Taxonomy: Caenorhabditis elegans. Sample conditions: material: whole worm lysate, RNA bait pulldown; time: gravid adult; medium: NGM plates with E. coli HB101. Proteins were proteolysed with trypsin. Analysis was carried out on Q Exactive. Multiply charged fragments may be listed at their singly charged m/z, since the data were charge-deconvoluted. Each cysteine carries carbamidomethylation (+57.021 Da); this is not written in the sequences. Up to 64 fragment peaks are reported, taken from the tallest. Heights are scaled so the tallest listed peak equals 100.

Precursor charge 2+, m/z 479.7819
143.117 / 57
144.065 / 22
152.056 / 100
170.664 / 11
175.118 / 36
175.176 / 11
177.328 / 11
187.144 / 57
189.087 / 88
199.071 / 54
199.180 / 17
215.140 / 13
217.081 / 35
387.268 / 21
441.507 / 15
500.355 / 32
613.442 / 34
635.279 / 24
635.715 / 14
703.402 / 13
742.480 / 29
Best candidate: DTELIVLR (firm, 99%)
Precursor error: -0.3 ppm
Explained intensity: 47%
Protein's organism: Caenorhabditis elegans
Observed mass: 957.549 Da
Explained peaks: 175.118 is y1 | 189.087 is a2 | 199.071 is b2-H2O | 217.081 is b2 | 387.268 is y3 | 500.355 is y4 | 613.442 is y5 | 742.480 is y6